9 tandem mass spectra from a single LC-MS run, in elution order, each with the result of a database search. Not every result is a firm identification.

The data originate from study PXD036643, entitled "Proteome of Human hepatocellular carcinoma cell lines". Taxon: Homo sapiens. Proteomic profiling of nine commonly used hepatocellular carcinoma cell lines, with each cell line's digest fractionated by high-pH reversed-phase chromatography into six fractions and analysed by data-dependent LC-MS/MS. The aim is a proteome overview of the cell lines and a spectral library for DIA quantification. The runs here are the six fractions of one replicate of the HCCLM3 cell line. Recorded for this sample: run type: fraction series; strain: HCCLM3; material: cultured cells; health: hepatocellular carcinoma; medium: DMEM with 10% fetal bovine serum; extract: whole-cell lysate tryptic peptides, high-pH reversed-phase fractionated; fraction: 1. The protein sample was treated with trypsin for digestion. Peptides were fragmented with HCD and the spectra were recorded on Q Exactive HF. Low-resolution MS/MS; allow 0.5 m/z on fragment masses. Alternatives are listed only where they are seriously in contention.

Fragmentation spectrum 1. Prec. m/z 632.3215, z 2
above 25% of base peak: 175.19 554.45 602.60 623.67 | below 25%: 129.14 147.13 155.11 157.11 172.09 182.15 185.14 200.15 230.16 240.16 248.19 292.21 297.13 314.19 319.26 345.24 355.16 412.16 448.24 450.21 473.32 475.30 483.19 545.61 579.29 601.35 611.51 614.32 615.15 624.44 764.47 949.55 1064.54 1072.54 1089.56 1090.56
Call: QAN[Deamidated]GGAYQKPTK (90%)
Matched peaks:
* 129.14 = y1-18
* 147.13 = y1
* 172.09 = a2
* 182.15 = b2-18
* 200.15 = b2
* 230.16 = y2-18
* 248.19 = y2
* 297.13 = b3-18
* 345.24 = y3
* 355.16 = b4-17
* 412.16 = b5-17
* 473.32 = y4
* 475.30 = y9^2
* 483.19 = b6-17
* 601.35 = y5
* 623.67 = precursor-18^2
* 764.47 = y6
* 949.55 = y9
* 1064.54 = y10
* 1089.56 = a11

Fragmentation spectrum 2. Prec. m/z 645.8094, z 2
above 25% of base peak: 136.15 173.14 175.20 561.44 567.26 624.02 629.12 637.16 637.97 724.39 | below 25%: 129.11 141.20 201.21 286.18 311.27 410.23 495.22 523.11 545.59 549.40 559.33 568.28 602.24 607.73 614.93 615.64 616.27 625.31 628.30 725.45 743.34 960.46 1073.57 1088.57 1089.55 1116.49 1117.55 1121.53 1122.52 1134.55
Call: no confident match

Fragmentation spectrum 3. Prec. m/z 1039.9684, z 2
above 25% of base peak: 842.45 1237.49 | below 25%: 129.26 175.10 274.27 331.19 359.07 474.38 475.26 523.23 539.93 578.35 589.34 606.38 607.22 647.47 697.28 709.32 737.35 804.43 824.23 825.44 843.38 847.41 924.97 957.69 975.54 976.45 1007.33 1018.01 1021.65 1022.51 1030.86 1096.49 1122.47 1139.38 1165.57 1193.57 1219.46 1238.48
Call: TEAGAVGEAGGAEDPGAAAGGSVR + a sodium ion in place of a proton (+21.982 Da) (site open) (40%)
Matched peaks:
* 175.10 = y1
* 331.19 = a4
* 359.07 = b4
* 709.32 = a8
* 737.35 = b8
* 842.45 = y10
* 843.38 = y10 isotope
* 847.41 = b10-18
* 924.97 = y22^2
* 957.69 = y11
* 975.54 = b12-18
* 976.45 = b12-18 isotope
* 1122.47 = b13
* 1219.46 = b14-18
* 1237.49 = b14
* 1238.48 = b14 isotope

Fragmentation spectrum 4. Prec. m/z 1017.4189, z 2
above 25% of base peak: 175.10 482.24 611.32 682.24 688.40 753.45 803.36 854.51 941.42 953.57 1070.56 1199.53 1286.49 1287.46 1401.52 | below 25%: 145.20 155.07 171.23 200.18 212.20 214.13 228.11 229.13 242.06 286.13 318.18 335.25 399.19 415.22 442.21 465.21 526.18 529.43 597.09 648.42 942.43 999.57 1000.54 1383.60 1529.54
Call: ATGTSSGAN[Deamidated]SEESTAAEFC[Carbamidomethyl]R (40%)
Matched peaks:
* 145.20 = a2
* 155.07 = b2-18
* 175.10 = y1
* 212.20 = b3-18
* 318.18 = y2-17
* 335.25 = y2
* 465.21 = y3-17
* 482.24 = y3
* 611.32 = y4
* 682.24 = y5
* 753.45 = y6
* 854.51 = y7
* 941.42 = y8
* 942.43 = y8 isotope
* 1070.56 = y9
* 1199.53 = y10
* 1286.49 = y11
* 1287.46 = y11 isotope
* 1383.60 = y12-18
* 1401.52 = y12
* 1529.54 = y14

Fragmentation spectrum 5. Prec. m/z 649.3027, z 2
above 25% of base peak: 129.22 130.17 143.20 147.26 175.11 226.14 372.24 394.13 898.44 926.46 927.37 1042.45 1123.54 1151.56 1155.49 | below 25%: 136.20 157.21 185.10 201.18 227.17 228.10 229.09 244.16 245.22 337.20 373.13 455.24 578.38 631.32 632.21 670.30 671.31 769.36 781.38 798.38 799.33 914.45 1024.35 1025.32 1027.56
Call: AALDEQFEPQK with a sodium ion in place of a proton (+21.982 Da) (unlocalised) (90%)
Matched peaks:
* 129.22 = y1-18
* 143.20 = b2
* 147.26 = y1
* 372.24 = y3
* 455.24 = y7-18^2
* 578.38 = y9^2
* 670.30 = y5
* 781.38 = y6-17
* 798.38 = y6
* 926.46 = b8
* 1024.35 = y8-18
* 1042.45 = y8
* 1151.56 = b10
* 1155.49 = y9

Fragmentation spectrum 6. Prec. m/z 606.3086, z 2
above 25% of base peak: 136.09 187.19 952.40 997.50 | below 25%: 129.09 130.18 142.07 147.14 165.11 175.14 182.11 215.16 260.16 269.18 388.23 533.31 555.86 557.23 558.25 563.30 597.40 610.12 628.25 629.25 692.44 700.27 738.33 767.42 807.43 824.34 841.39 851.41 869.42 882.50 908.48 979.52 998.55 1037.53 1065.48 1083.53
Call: TIDDLEDKLK and a sodium ion in place of a proton (+21.982 Da), position not fixed by the fragments (90%)
Matched peaks:
* 129.09 = y1-18
* 147.14 = y1
* 187.19 = a2
* 215.16 = b2
* 260.16 = y2
* 388.23 = y3
* 533.31 = b9^2
* 555.86 = y9^2
* 597.40 = precursor-18^2
* 767.42 = y6
* 824.34 = b7
* 882.50 = y7
* 952.40 = b8
* 979.52 = y8-18
* 997.50 = y8
* 998.55 = y8 isotope
* 1037.53 = a9
* 1065.48 = b9

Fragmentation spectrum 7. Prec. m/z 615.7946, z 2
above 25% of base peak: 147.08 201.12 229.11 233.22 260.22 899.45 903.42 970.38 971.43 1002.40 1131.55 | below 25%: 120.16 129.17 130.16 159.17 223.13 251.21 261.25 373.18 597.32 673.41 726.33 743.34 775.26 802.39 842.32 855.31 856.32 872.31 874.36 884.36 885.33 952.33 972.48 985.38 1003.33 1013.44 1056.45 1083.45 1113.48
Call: VEVTEFEDIK plus a sodium ion in place of a proton (+21.982 Da), site not determined (90%)
Matched peaks:
* 120.16 = immonium F
* 129.17 = y1-18
* 147.08 = y1
* 201.12 = a2
* 229.11 = b2
* 260.22 = y2
* 673.41 = y5
* 802.39 = y6
* 903.42 = y7
* 971.43 = b8
* 972.48 = b8 isotope
* 985.38 = y8-17
* 1002.40 = y8
* 1003.33 = y8 isotope
* 1056.45 = a9
* 1113.48 = y9-18
* 1131.55 = y9

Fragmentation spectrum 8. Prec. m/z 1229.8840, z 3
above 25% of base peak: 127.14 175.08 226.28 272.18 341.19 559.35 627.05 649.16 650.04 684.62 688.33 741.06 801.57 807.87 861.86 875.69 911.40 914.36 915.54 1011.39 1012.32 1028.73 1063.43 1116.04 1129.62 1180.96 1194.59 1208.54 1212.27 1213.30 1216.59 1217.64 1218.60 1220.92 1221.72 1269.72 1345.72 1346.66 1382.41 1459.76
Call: GPGGNEDGPQKLDSEADAEPQDLESTNLLESEAPR plus a sodium ion in place of a proton (+21.982 Da), site not determined (90%)
Matched peaks:
* 127.14 = a2
* 175.08 = y1
* 272.18 = y2
* 559.35 = y5
* 627.05 = b7
* 688.33 = y6
* 801.57 = y7
* 914.36 = y8
* 915.54 = y8 isotope
* 1011.39 = y18^2
* 1028.73 = y9
* 1129.62 = y10
* 1212.27 = y22^2
* 1216.59 = y11
* 1269.72 = y23^2
* 1345.72 = y12
* 1346.66 = y12 isotope

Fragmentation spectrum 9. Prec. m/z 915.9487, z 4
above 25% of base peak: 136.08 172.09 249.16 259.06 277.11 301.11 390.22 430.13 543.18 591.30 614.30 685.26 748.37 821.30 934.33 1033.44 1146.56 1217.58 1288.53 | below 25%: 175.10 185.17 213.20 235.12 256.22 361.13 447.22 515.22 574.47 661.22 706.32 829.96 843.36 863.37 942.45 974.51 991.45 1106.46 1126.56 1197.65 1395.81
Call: LYLVFPHDSSALSNSFHHLQLFDQDSSNVVSR isolated at M+1 (80%) / LYLVFPHDSSALSN[Deamidated]SFHHLQLFDQDSSNVVSR (5%)
Matched peaks (best match):
* 136.08 = immonium Y
* 175.10 = y1
* 249.16 = a2
* 259.06 = b2-18
* 277.11 = b2
* 361.13 = y3
* 390.22 = b3
* 574.47 = y5
* 661.22 = y6
* 685.26 = b18^3
* 706.32 = y18^3
* 748.37 = y7
* 863.37 = y8
* 974.51 = y9-17
* 991.45 = y9
* 1106.46 = y10
* 1395.81 = y25^2